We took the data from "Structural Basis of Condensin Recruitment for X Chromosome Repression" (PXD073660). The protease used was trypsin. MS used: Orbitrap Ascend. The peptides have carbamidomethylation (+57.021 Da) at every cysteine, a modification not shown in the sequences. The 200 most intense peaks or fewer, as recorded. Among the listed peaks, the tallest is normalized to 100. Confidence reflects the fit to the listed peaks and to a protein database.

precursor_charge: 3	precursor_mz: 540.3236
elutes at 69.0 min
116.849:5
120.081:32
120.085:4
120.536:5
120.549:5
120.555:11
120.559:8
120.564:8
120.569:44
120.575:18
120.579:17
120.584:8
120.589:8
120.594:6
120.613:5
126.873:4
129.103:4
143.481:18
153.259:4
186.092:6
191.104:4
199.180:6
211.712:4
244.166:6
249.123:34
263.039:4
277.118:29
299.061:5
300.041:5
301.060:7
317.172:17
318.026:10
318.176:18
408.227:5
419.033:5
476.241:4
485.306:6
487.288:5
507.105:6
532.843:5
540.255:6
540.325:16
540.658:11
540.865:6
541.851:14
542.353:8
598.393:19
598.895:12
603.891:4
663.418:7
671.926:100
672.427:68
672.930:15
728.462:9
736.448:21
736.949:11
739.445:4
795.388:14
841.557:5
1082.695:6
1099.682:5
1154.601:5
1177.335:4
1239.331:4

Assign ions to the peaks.
  120.08 imm F
  129.10 y1-H2O
  244.17 y2
  249.12 a2
  277.12 b2
  485.31 y8++
  487.29 y4
  532.84 y9-H2O++
  540.33 precursor+++
  540.66 precursor+++ isotope
  598.39 y10++
  598.90 y10++ isotope
  663.42 y11-NH3++
  671.93 y11++
  672.43 y11++ isotope
  672.93 y11++ 2nd isotope
  728.46 y6
  736.45 y12++
  736.95 y12++ isotope
  841.56 y7
  1082.70 y9

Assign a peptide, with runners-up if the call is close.
FEFLIQLLKDKPK (prob. 99%)

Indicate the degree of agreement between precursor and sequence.
A theoretical m/z of 540.3237 puts the error at -0.3 ppm.